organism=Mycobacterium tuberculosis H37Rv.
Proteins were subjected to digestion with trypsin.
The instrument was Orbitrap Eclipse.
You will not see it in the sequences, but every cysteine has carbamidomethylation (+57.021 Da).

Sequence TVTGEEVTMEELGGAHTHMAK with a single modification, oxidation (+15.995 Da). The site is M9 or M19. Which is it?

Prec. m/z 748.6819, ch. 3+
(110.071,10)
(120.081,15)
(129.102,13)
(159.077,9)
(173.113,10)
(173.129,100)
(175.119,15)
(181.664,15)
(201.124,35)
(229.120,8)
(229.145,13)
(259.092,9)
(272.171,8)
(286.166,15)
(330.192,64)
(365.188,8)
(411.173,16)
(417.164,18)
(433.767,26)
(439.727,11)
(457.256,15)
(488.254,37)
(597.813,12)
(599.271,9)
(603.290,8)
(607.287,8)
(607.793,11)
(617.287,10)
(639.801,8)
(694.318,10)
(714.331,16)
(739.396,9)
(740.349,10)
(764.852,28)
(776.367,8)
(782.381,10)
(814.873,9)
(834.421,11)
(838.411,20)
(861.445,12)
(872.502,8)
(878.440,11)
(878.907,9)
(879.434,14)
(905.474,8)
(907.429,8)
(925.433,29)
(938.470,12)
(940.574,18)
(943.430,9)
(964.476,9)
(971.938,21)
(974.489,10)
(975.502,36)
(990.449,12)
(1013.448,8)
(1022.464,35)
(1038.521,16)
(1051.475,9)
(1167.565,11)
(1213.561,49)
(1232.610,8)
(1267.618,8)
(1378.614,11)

Result: site M19, TVTGEEVTMEELGGAHTHM(ox)AK. Checked against y9 at 925.433, y10 at 1038.521 and y11 at 1167.565: M19 fits, no fit for M9.

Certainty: secure
Peak assignments: 365.188 = y3; 603.290 = y5; 740.349 = y6; 925.433 = y9; 1038.521 = y10; 1167.565 = y11; 714.331 = y13(2+); 764.852 = y14(2+); 878.907 = y16(2+); 943.430 = y17(2+); 971.938 = y18(2+); 1022.464 = y19(2+); 201.124 = b2; 617.287 = b6; 129.102 = y1-18; 907.429 = y9-18; 1232.610 = y12-64; 639.801 = y12-18(2+); 1013.448 = y19-18(2+); 599.271 = b6-18; 173.129 = a2; 417.164 = internal TGEE; 110.071 = immonium H